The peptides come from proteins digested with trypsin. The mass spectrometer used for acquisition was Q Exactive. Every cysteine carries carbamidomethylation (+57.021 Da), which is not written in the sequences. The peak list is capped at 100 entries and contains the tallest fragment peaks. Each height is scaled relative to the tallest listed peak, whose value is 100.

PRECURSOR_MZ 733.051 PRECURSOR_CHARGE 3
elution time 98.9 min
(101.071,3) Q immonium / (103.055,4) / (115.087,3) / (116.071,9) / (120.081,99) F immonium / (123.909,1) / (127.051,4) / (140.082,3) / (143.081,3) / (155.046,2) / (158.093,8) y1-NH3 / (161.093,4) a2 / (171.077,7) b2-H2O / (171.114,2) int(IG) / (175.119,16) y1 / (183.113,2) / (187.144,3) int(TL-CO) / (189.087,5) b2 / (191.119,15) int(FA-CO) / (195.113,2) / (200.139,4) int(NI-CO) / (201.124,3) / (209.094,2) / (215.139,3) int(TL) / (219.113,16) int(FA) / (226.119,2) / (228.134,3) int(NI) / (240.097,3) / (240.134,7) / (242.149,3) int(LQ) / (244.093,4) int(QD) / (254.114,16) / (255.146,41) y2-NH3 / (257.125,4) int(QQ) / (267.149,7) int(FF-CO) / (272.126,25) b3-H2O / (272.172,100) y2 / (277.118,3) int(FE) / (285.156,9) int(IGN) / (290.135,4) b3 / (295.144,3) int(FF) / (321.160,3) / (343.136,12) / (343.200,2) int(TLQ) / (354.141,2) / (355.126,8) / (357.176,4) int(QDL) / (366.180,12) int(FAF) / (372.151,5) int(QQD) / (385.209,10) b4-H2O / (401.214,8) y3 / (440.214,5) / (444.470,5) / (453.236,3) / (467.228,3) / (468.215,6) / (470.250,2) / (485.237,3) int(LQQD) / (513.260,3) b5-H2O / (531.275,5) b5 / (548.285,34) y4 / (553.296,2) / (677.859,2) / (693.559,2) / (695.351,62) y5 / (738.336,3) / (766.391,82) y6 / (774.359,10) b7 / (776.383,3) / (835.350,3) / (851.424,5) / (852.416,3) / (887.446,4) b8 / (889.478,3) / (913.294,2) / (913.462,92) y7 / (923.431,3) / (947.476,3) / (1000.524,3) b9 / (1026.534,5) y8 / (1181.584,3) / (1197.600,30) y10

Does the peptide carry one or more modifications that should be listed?
No reportable modification.

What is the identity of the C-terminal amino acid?
Arginine (R).

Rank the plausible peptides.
{"STTLQQDLIGNIFAFFEPR": "secure, 99%"}

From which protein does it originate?
Uncharacterized protein (HMPREF9195_00028, A0AA87NNV7, Treponema medium), residues 248 to 266.

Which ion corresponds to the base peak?
The ion y2 gives the peak at m/z 272.172; it corresponds to the last 2 residues (PR), charge 1+.

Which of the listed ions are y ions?
y1, y2, y3, y4, y5, y6, y7, y8 and y10.

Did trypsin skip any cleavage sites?
Missed cleavages: none.